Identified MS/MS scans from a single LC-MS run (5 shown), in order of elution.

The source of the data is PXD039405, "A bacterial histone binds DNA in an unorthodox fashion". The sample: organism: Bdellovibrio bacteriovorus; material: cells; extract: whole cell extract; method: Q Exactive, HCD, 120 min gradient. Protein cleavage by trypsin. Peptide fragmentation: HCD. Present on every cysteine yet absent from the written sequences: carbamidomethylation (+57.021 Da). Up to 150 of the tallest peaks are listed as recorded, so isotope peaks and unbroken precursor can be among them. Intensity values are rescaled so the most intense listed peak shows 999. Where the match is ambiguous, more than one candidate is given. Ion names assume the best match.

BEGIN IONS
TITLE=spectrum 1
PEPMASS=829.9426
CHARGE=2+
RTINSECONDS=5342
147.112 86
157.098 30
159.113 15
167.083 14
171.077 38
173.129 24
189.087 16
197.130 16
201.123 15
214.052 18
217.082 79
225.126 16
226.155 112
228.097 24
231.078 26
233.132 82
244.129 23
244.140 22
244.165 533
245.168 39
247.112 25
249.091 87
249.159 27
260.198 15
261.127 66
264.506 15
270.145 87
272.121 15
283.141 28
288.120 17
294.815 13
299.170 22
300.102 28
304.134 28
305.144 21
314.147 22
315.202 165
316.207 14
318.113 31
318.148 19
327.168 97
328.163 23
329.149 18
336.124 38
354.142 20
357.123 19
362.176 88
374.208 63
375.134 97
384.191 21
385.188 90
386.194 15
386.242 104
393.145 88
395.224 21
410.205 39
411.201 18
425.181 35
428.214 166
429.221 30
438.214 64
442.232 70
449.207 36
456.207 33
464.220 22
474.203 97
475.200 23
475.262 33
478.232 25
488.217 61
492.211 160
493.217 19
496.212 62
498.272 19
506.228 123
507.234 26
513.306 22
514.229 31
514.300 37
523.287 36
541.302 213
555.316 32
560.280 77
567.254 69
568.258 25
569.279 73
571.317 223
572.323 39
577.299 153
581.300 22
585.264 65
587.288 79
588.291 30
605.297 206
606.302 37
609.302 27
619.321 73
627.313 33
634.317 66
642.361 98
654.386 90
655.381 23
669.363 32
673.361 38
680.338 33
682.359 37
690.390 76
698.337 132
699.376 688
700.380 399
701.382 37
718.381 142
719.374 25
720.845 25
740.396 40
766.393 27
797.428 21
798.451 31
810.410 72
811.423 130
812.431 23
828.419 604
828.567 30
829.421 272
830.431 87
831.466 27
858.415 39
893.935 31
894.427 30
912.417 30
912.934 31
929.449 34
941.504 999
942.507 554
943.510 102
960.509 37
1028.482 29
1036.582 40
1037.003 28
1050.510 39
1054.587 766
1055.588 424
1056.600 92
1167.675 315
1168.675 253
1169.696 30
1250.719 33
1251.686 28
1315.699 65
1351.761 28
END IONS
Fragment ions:
| m/z | ion |
|---|---|
| 147.11 | y1 +K |
| 244.17 | y2 +P |
| 315.20 | y3 +A |
| 386.24 | y4 +A |
| 514.30 | y6 +GA |
| 571.32 | y7 +G |
| 642.36 | y8 +A |
| 699.38 | y9 +G |
| 941.50 | y11 +LE |
| 1054.59 | y12 +I |
| 1167.68 | y13 +I |
| 157.10 | b2 +VG |
| 244.13 | b3 +S |
| 492.21 | b5 +TM[+15.9949] |
| 605.30 | b6 +I |
| 718.38 | b7 +I |
| 960.51 | b9 +LE |
| 226.16 | y2-H2O |
| 682.36 | y9-NH3 |
| 810.41 | y10-H2O |
| 1036.58 | y12-H2O |
| 1351.76 | y15-CH4SO |
| 327.17 | b4-H2O |
| 428.21 | b5-CH4SO |
| 474.20 | b5-H2O |
| 587.29 | b6-H2O |
| 654.39 | b7-CH4SO |
| 464.22 | a5 |
| 577.30 | a6 |
| 171.08 | ST-H2O internal |
| 189.09 | ST internal |
| 231.08 | TM[+15.9949]-H2O internal |
| 233.13 | M[+15.9949]I-CO internal |
| 249.09 | TM[+15.9949] internal |
| 261.13 | M[+15.9949]I internal |
| 318.11 | STM[+15.9949]-H2O internal |
| 336.12 | STM[+15.9949] internal |
| 362.18 | TM[+15.9949]I internal |
| 374.21 | M[+15.9949]II internal |
| 393.15 | GSTM[+15.9949] internal |
| 449.21 | STM[+15.9949]I internal |
| 245.17 | y2 iso1 |
| 316.21 | y3 iso1 |
| 429.22 | b5-CH4SO iso1 |
| 493.22 | b5 iso1 |
| 572.32 | y7 iso1 |
| 588.29 | b6-H2O iso1 |
| 606.30 | b6 iso1 |
| 700.38 | y9 iso1 |
| 701.38 | y9 iso2 |
| 942.51 | y11 iso1 |
| 943.51 | y11 iso2 |
| 1055.59 | y12 iso1 |
| 1056.60 | y12 iso2 |
| 1168.68 | y13 iso1 |
Peptide call: VGSTM[+15.9949]IILEGAGGAAAPK (0.99)

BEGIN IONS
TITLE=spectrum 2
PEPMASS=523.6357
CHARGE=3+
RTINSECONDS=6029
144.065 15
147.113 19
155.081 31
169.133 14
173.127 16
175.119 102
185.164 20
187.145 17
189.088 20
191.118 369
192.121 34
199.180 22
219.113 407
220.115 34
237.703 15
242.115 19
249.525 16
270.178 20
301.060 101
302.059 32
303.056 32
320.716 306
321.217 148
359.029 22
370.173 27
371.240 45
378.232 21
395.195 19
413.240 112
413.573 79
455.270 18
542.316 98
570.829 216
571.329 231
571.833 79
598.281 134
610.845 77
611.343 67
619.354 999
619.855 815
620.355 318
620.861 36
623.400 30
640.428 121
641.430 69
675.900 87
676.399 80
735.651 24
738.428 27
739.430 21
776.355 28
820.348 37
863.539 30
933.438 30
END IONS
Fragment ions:
| m/z | ion |
|---|---|
| 175.12 | y1 +R |
| 371.24 | y3 +PV |
| 640.43 | y5 +LR |
| 320.72 | y5^2 |
| 378.23 | y6^2 +D |
| 542.32 | y9^2 +SQI |
| 570.83 | y10^2 +G |
| 619.35 | y11^2 +P |
| 413.24 | y11^3 |
| 675.90 | y12^2 +L |
| 219.11 | b2 +AF |
| 623.40 | y5-NH3 |
| 738.43 | y6-NH3 |
| 610.85 | y11-NH3^2 |
| 191.12 | a2 |
| 155.08 | PG internal |
| 242.12 | PGS internal |
| 370.17 | PGSQ internal |
| 598.28 | PGSQID internal |
| 192.12 | a2 iso1 |
| 220.12 | b2 iso1 |
| 321.22 | y5^2 iso1 |
| 413.57 | y11^3 iso1 |
| 571.33 | y10^2 iso1 |
| 571.83 | y10^2 iso2 |
| 611.34 | y11-NH3^2 iso1 |
| 619.86 | y11^2 iso1 |
| 620.36 | y11^2 iso2 |
| 620.86 | y11^2 iso3 |
| 641.43 | y5 iso1 |
| 676.40 | y12^2 iso1 |
| 739.43 | y6-NH3 iso1 |
Peptide call: AFLPGSQIDLRPVR (0.99)

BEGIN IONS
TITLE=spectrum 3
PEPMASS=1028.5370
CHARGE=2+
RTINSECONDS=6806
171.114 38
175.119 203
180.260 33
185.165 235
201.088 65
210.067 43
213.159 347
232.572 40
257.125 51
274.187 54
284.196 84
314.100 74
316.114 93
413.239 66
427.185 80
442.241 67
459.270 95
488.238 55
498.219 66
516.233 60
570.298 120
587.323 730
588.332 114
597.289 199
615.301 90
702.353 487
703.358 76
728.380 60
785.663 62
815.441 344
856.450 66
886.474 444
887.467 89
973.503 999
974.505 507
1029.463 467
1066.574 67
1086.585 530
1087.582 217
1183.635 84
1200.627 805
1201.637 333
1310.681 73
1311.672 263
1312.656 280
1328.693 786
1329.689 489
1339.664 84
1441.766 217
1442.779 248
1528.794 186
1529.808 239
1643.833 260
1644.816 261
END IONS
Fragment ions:
| m/z | ion |
|---|---|
| 175.12 | y1 +R |
| 274.19 | y2 +V |
| 459.27 | y4 +GQ |
| 587.32 | y5 +Q |
| 702.35 | y6 +D |
| 815.44 | y7 +L |
| 886.47 | y8 +A |
| 973.50 | y9 +S |
| 1086.59 | y10 +L |
| 1200.63 | y11 +N |
| 1328.69 | y12 +Q |
| 1441.77 | y13 +I |
| 1528.79 | y14 +S |
| 1643.83 | y15 +D |
| 213.16 | b2 +IV |
| 284.20 | b3 +A |
| 413.24 | b4 +E |
| 615.30 | b6 +DS |
| 728.38 | b7 +I |
| 856.45 | b8 +Q |
| 442.24 | y4-NH3 |
| 570.30 | y5-NH3 |
| 1310.68 | y12-H2O |
| 1311.67 | y12-NH3 |
| 597.29 | b6-H2O |
| 185.17 | a2 |
| 171.11 | VA internal |
| 201.09 | AE internal |
| 316.11 | AED internal |
| 588.33 | y5 iso1 |
| 703.36 | y6 iso1 |
| 974.51 | y9 iso1 |
| 1087.58 | y10 iso1 |
| 1201.64 | y11 iso1 |
| 1329.69 | y12 iso1 |
| 1442.78 | y13 iso1 |
| 1529.81 | y14 iso1 |
Peptide call: IVAEDSIQNLSALDQGQVR (0.99)

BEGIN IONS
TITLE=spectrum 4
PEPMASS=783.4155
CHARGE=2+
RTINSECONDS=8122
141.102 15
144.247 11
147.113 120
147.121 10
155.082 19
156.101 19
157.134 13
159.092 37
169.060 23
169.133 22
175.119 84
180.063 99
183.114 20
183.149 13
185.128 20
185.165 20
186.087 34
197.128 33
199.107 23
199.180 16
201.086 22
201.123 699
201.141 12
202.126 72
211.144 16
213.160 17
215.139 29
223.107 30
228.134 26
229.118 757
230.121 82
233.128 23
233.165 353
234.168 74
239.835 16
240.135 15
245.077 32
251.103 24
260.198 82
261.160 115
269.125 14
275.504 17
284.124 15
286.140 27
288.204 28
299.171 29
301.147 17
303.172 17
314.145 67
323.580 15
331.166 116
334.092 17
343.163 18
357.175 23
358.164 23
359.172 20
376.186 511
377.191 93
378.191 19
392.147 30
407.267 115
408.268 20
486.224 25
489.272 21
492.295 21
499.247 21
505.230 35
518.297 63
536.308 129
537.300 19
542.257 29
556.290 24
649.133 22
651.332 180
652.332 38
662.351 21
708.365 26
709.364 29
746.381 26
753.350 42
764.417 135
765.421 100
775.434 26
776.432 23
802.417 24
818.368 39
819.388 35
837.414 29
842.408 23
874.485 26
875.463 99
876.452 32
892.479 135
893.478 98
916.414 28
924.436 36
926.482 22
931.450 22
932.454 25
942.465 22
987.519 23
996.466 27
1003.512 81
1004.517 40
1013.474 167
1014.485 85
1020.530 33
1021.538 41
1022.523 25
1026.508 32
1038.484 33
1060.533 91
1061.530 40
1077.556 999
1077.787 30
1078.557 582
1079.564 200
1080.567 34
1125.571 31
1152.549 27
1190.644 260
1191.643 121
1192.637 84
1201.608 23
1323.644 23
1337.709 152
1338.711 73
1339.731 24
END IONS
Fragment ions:
| m/z | ion |
|---|---|
| 147.11 | y1 +K |
| 260.20 | y2 +I |
| 407.27 | y3 +F |
| 536.31 | y4 +E |
| 651.33 | y5 +D |
| 764.42 | y6 +L |
| 892.48 | y7 +Q |
| 1020.53 | y8 +Q |
| 1077.56 | y9 +G |
| 1190.64 | y10 +I |
| 1337.71 | y11 +F |
| 229.12 | b2 +DI |
| 376.19 | b3 +F |
| 489.27 | b4 +I |
| 802.42 | b7 +GQQ |
| 518.30 | y4-H2O |
| 875.46 | y7-NH3 |
| 1003.51 | y8-NH3 |
| 1060.53 | y9-NH3 |
| 201.12 | a2 |
| 186.09 | GQ internal |
| 233.17 | IF-CO internal |
| 245.08 | DE internal |
| 261.16 | IF internal |
| 299.17 | IGQ internal |
| 314.15 | GQQ internal |
| 357.18 | QLD internal |
| 392.15 | DEF internal |
| 505.23 | LDEF internal |
| 202.13 | a2 iso1 |
| 230.12 | b2 iso1 |
| 234.17 | IF-CO internal iso1 |
| 377.19 | b3 iso1 |
| 378.19 | b3 iso2 |
| 408.27 | y3 iso1 |
| 652.33 | y5 iso1 |
| 765.42 | y6 iso1 |
| 893.48 | y7 iso1 |
| 1004.52 | y8-NH3 iso1 |
| 1021.54 | y8 iso1 |
| 1061.53 | y9-NH3 iso1 |
| 1078.56 | y9 iso1 |
| 1079.56 | y9 iso2 |
| 1080.57 | y9 iso3 |
| 1191.64 | y10 iso1 |
| 1192.64 | y10 iso2 |
| 1338.71 | y11 iso1 |
Peptide call: DIFIGQQLDEFIK (0.99)

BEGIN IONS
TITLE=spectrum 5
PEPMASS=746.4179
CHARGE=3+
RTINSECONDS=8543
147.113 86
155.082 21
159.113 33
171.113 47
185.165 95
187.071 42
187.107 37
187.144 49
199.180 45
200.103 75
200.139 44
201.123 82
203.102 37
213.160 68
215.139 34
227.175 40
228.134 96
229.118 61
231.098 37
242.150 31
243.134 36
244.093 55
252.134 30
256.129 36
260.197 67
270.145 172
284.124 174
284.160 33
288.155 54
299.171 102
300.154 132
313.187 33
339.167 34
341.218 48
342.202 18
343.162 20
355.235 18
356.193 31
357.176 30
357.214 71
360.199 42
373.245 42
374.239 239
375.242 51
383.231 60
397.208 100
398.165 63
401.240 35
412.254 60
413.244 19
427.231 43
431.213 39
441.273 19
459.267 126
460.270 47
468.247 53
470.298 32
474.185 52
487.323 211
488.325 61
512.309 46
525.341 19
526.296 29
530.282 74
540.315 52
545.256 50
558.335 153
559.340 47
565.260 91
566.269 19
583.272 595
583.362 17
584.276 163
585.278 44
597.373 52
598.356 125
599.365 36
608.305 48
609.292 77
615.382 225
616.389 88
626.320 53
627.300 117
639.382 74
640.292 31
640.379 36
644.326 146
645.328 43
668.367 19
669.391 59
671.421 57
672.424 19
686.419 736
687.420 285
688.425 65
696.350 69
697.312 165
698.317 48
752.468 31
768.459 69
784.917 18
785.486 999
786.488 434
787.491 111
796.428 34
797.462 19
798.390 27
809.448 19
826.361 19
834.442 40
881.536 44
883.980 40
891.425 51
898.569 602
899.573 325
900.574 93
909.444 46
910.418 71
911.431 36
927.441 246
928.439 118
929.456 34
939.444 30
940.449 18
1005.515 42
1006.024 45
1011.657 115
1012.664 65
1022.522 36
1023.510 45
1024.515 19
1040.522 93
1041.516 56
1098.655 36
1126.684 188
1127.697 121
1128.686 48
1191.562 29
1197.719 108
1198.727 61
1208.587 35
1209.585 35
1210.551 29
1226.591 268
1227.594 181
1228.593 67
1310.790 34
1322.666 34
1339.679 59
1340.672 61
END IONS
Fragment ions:
| m/z | ion |
|---|---|
| 147.11 | y1 +K |
| 260.20 | y2 +L |
| 374.24 | y3 +N |
| 487.32 | y4 +L |
| 615.38 | y5 +Q |
| 686.42 | y6 +A |
| 785.49 | y7 +V |
| 898.57 | y8 +I |
| 1011.66 | y9 +I |
| 1126.68 | y10 +D |
| 1197.72 | y11 +A |
| 797.46 | y15^2 |
| 187.11 | b2 +VS |
| 288.16 | b3 +T |
| 401.24 | b4 +I |
| 530.28 | b5 +E |
| 644.33 | b6 +N |
| 927.44 | b9 +PGE |
| 1040.52 | b10 +L |
| 1226.59 | b12 +AD |
| 1339.68 | b13 +I |
| 357.21 | y3-NH3 |
| 470.30 | y4-NH3 |
| 598.36 | y5-NH3 |
| 669.39 | y6-NH3 |
| 768.46 | y7-NH3 |
| 881.54 | y8-NH3 |
| 441.27 | y8-NH3^2 |
| 270.15 | b3-H2O |
| 383.23 | b4-H2O |
| 626.32 | b6-H2O |
| 627.30 | b6-NH3 |
| 910.42 | b9-NH3 |
| 1022.52 | b10-H2O |
| 1208.59 | b12-H2O |
| 159.11 | a2 |
| 373.25 | a4 |
| 155.08 | PG internal |
| 171.11 | VA internal |
| 185.17 | IV-CO internal |
| 187.07 | GE internal |
| 187.14 | TI-CO internal |
| 199.18 | II-CO internal |
| 200.10 | AQ internal |
| 200.14 | LN-CO internal |
| 201.12 | DI-CO internal |
| 213.16 | IV internal |
| 215.14 | TI internal |
| 227.18 | II internal |
| 228.13 | LN internal |
| 229.12 | DI internal |
| 242.15 | QL internal |
| 243.13 | IE internal |
| 244.09 | EN internal |
| 284.12 | PGE internal |
| 299.17 | VAQ internal |
| 300.15 | GEL internal |
| 313.19 | AQL internal |
| 339.17 | IEN-H2O internal |
| 341.22 | LNL internal |
| 342.20 | DII internal |
| 356.19 | QLN internal |
| 357.18 | IEN internal |
| 397.21 | PGEL internal |
| 398.17 | ENPG internal |
| 412.25 | IVAQ internal |
| 427.23 | AQLN internal |
| 431.21 | STIE internal |
| 468.25 | PGELA internal |
| 583.27 | PGELAD internal |
| 375.24 | y3 iso1 |
| 488.33 | y4 iso1 |
| 584.28 | PGELAD internal iso1 |
| 585.28 | PGELAD internal iso2 |
| 616.39 | y5 iso1 |
| 645.33 | b6 iso1 |
| 687.42 | y6 iso1 |
| 688.43 | y6 iso2 |
| 786.49 | y7 iso1 |
| 787.49 | y7 iso2 |
| 899.57 | y8 iso1 |
| 900.57 | y8 iso2 |
| 928.44 | b9 iso1 |
| 1012.66 | y9 iso1 |
| 1041.52 | b10 iso1 |
| 1198.73 | y11 iso1 |
| 1209.59 | b12-H2O iso1 |
| 1227.59 | b12 iso1 |
| 1228.59 | b12 iso2 |
| 1340.67 | b13 iso1 |
Peptide call: VSTIENPGELADIIVAQLNLK (0.99)